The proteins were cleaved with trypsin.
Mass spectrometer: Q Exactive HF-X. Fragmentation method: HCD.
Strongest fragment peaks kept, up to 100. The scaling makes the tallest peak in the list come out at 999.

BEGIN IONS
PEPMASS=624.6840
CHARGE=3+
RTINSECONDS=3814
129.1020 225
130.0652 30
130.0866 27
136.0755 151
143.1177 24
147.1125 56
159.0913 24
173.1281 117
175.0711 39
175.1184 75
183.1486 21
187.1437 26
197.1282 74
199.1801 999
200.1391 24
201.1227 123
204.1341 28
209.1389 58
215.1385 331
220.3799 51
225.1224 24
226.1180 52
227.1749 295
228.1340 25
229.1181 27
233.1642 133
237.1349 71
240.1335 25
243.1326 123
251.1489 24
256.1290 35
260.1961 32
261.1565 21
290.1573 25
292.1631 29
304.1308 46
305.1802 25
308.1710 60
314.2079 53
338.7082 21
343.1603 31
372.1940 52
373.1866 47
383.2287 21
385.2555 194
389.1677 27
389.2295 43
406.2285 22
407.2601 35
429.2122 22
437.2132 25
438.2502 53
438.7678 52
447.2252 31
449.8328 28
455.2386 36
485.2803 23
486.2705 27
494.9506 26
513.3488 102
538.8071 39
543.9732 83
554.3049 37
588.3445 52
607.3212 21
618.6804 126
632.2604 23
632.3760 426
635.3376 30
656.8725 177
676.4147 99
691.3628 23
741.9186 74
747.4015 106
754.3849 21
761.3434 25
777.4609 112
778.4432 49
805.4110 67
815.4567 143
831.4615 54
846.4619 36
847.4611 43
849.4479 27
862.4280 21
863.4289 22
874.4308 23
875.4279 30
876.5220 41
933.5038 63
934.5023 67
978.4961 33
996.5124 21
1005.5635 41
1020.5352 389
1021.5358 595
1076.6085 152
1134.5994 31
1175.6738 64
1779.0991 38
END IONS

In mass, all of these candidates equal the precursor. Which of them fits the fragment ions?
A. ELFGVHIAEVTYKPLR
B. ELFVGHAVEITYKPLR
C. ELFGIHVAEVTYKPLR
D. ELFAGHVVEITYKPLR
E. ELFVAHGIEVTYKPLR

Best fit: C
For the b and y ions, the match counts are 17 for A, 11 for B, 20 for C, 11 for D and 18 for E.

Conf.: 0.99
Labelled peaks: {"175.1184": "y_1", "385.2555": "y_3", "513.3488": "y_4", "676.4147": "y_5", "338.7082": "y_5²⁺", "777.4609": "y_6", "389.2295": "y_6²⁺", "876.5220": "y_7", "438.7678": "y_7²⁺", "1005.5635": "y_8", "1076.6085": "y_9", "538.8071": "y_9²⁺", "1175.6738": "y_10", "588.3445": "y_10²⁺", "656.8725": "y_11²⁺", "741.9186": "y_13²⁺", "494.9506": "y_13³⁺", "815.4567": "y_14²⁺", "543.9732": "y_14³⁺", "243.1326": "b_2", "447.2252": "b_4", "996.5124": "b_9", "225.1224": "b_2-H2O", "372.1940": "b_3-H2O", "429.2122": "b_4-H2O", "849.4479": "b_8-H2O", "978.4961": "b_9-H2O", "215.1385": "a_2", "618.6804": "prec-H2O³⁺", "308.1710": "int. GIH", "437.2132": "int. HVAE", "455.2386": "int. FGIH", "136.0755": "imm Y"}
Probable second peptide in the scan: FLDINLYKDNNITTGK, 3+, precursor 623.66. Ions: y_1 147.1125, y_2 204.1341, b_2 261.1565, y_3 305.1802, y_4 406.2285, y_7 747.4015, y_8 862.4280